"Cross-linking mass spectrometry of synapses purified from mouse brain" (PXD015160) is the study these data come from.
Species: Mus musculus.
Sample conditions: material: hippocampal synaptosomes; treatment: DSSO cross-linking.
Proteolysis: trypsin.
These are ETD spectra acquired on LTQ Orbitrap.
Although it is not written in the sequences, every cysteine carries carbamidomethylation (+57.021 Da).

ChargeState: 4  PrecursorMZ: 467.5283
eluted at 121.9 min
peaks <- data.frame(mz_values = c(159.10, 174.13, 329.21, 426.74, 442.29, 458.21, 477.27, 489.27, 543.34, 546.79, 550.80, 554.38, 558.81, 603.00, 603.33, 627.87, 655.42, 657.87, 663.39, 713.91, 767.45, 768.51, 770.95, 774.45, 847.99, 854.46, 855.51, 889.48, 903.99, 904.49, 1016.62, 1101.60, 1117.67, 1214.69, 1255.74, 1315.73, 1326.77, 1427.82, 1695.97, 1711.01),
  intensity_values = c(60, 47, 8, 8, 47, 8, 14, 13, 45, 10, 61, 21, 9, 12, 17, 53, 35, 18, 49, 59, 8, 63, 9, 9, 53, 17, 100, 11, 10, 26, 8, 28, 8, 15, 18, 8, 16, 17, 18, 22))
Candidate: RLPVATIFTTHATLLGR (confidence 99%)
Modifications: none; Formula: C85H143N25O22; Mass error: +0.1 ppm; Protein: Glycogen [starch] synthase, muscle (Gys1, Q9Z1E4); Protein positions: 195-211; Species: Mus musculus; Precursor neutral mass: 1866.084 Da; Order not shown by the fragments: L2-A5, L15-G16
Peaks accounted for: 767.45 y7, 159.10 z1, 329.21 z3, 442.29 z4, 543.34 z5, 426.74 z8++, 477.27 z9++, 550.80 z10++, 657.87 z12++, 847.99 z16++, 174.13 c1, 554.38 c5, 655.42 c6, 768.51 c7, 1016.62 c9, 1117.67 c10, 627.87 c11++, 663.39 c12++, 713.91 c13++, 855.51 c16++, 1101.60 z10+H, 1214.69 z11+H, 1315.73 z12+H, 1695.97 z16+H